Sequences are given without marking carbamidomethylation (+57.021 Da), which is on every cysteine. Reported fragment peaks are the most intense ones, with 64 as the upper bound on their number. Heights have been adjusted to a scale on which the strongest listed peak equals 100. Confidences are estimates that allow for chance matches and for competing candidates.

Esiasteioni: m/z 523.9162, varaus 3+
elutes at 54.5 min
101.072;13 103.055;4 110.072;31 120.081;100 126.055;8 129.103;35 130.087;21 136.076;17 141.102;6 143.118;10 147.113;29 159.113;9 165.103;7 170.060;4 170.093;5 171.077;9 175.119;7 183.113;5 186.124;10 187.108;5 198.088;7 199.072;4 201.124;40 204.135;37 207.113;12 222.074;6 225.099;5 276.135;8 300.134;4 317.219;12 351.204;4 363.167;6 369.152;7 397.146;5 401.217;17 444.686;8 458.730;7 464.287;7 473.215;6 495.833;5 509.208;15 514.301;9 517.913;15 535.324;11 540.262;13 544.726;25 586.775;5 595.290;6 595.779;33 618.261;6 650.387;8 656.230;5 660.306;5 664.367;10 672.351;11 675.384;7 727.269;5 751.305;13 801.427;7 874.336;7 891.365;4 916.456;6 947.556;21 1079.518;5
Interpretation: QSFQYDHEAFLGK - 99%
Mods: none
Monoisotopic mass: 1568.7260 Da
Mass error: +0.5 ppm
Species: Homo sapiens
Precursor neutral mass: 1568.727 Da
Residues whose order the peaks leave open: Q1-F3
Peak identities: a1 (101.072), imm H (110.072), imm F (120.081), y1-18 (129.103), y1-17 (130.087), imm Y (136.076), y1 (147.113), y3^2 (159.113), y2-18 (186.124), y2-17 (187.108), b2-18 (198.088), b2-17 (199.072), y2 (204.135), FQ internal (276.135), y3 (317.219), b3 (363.167), y7^2 (401.217), b7-18^2 (444.686), y8^2 (458.730), y4 (464.287), b4-18 (473.215), b8-18^2 (509.208), precursor-18^3 (517.913), y5 (535.324), y9^2 (540.262), b9-18^2 (544.726), y10-18^2 (595.290), y10-17^2 (595.779), b10-18^2 (618.261), y6 (664.367), b6-18 (751.305), y7 (801.427), y8 (916.456), y9 (1079.518)

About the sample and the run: The sample material stems from Homo sapiens. Recorded for this sample: material: bladder tissue; method: LC-MS/MS, Q Exactive HF. Fragmentation = HCD.